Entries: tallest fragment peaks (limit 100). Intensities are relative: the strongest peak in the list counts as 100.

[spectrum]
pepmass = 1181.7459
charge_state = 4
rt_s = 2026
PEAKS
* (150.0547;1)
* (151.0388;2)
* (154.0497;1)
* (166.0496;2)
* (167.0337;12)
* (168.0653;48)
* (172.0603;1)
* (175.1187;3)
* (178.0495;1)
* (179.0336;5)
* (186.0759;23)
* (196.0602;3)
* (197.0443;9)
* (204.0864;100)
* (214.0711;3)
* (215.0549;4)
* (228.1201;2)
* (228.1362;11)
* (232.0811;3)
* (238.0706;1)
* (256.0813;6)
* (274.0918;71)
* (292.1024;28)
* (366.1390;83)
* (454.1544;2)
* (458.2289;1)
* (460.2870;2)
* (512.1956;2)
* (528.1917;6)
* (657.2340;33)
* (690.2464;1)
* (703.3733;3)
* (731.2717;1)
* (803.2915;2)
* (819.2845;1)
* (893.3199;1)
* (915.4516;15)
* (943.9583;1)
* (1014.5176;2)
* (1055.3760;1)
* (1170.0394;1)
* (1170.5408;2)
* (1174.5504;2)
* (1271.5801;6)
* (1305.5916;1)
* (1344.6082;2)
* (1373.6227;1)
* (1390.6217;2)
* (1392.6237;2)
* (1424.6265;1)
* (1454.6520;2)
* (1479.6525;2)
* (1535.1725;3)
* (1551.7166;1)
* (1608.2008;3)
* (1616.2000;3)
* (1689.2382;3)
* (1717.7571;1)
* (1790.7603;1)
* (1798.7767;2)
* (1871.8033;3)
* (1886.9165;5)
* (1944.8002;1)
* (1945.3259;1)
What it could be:
* GLTFQQNASSMC[Carbamidomethyl]VPDQDTAIR with an N-glycan of about 2385 Da, composition not settled [90%]
Measured neutral mass: 4722.954 Da
Peaks accounted for: 204.09 is ox HexNAc; 366.14 is ox HexHexNAc; 168.07 is ox HexNAc-2H2O; 186.08 is ox HexNAc-H2O; 915.45 is y8; 1271.58 is Y1^2; 528.19 is ox Hex2HexNAc; 1616.20 is Y5^2; 1535.17 is Y4^2; 175.12 is y1; 703.37 is y6; 1174.55 is y10; 1479.65 is y13; 1170.54 is Y0^2 13C; 1014.52 is y9; 1344.61 is Y1+Fuc^2; 460.29 is y4; 1392.62 is y12; 512.20 is ox HexHexNAcFuc; 1170.04 is Y0^2; 458.23 is y8^2; 1424.63 is b13; 1305.59 is y11

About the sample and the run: Proteins digested either in solution (ISD) or by protein aggregation capture (PAC); optional plasma pretreatments coded SMSC and RPR; LC-MS/MS proteomics. The sample: material: serum. The protein sample was treated with trypsin for digestion. Precursor fragmentation: HCD.